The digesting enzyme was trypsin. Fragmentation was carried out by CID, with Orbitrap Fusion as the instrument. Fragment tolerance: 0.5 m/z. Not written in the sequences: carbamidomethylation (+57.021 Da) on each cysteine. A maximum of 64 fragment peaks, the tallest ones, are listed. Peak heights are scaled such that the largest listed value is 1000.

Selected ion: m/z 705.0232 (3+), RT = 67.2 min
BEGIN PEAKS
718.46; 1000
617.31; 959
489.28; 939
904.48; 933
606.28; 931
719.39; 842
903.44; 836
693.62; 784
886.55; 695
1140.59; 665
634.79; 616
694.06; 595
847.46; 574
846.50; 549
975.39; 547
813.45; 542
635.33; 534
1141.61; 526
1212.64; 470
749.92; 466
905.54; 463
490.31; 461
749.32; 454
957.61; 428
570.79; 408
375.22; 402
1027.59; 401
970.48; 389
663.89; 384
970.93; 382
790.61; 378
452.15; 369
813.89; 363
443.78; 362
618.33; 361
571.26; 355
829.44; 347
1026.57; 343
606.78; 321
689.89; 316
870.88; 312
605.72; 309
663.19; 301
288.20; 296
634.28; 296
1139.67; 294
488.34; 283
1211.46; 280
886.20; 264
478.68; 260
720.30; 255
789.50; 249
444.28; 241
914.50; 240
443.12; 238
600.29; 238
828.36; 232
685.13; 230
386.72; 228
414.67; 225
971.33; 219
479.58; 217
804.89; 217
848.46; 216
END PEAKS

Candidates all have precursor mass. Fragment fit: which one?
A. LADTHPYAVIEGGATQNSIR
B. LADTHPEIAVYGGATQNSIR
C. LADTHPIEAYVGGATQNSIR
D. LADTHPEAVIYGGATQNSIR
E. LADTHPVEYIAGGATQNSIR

Choice E (LADTHPVEYIAGGATQNSIR). Number of matched b and y ions: 15 for A, 16 for B, 16 for C, 15 for D and 18 for E.

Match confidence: confident, 99%
Ion assignments: y_2 = 288.20, y_3 = 375.22, y_4 = 489.28, y_5-NH3 = 600.29, b_11^2 = 606.28, y_5 = 617.31, y_5 M+1 = 618.33, b_12^2 = 634.79, b_6 = 635.33, y_6 = 718.46, b_15^2 = 749.32, y_7 = 789.50, y_8-H2O = 828.36, y_8 = 846.50, y_9 = 903.44, b_19^2 = 970.48, b_9 = 1026.57, b_10 = 1139.67